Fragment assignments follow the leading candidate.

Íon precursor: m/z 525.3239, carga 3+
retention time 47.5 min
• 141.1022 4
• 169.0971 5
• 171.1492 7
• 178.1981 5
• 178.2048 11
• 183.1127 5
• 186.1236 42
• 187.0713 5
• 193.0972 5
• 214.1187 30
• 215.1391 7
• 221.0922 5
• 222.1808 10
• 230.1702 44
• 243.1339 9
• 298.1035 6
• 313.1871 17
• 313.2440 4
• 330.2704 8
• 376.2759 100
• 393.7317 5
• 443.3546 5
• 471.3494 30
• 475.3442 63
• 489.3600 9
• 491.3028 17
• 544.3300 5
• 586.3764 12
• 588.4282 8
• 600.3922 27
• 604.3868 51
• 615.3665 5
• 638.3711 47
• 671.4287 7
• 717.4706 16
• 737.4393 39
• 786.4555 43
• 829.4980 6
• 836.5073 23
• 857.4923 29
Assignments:
y1 +K(+229.16): 376.2759
y2 +V: 475.3442
y3 +E: 604.3868
y4 +L: 717.4706
b2 +K(+229.16)L: 471.3494
b3 +E: 600.3922
b4 +A: 671.4287
b5 +D: 786.4555
b5++: 393.7317
b6 +A: 857.4923
y3-H2O: 586.3764
a1: 330.2704
a2: 443.3546
a6: 829.4980
internal AD: 187.0713
internal LE-CO: 215.1391
internal LE: 243.1339
cleaved tag: 230.1702
Shortlist:
* K(+229.16)LEADALEVK(+229.16), 0.95
Modified residues: a TMT 6/10/11-plex tag on K1 and a TMT 6/10/11-plex tag on K10; Molecular formula: C65[13C]8H126N14[15N]2O21; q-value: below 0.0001; From protein: Early endosome antigen 1 (Eea1, Q8BL66); Location: 734-743; Species: Mus musculus; Observed mass: 1572.950 Da

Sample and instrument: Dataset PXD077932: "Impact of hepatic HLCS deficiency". This one is from Mus musculus. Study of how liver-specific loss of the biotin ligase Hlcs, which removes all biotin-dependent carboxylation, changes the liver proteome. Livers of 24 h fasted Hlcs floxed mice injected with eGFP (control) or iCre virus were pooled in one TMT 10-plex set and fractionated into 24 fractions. Experimental condition: run type: fraction series; material: liver; genotype: Hlcs floxed; time: 24 h fasted; tmt mix: eGFP-injected control and iCre-injected Hlcs liver knockout; fraction: 15. The digest was prepared with trypsin. Spectra were acquired by HCD fragmentation; the instrument was Orbitrap Fusion Lumos.